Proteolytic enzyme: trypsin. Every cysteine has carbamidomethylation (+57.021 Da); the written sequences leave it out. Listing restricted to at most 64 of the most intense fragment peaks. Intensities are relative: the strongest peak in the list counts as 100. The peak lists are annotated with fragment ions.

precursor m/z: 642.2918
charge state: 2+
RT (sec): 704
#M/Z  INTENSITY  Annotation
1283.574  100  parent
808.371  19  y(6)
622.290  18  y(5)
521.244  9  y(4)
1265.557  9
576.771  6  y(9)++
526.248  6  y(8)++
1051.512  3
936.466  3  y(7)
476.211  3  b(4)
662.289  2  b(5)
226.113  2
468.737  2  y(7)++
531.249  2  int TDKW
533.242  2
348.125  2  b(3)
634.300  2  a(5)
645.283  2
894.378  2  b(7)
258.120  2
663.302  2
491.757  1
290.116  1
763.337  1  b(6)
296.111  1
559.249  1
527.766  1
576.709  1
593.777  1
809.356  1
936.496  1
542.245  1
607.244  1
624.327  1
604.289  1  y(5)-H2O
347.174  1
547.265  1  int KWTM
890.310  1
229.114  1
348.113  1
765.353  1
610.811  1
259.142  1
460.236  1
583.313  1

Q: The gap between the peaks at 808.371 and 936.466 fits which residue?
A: That is a gap of 128.095, so it matches lysine (K) (residue mass 128.095).

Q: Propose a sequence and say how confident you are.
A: {"MTDKWTMQSR": "99%"}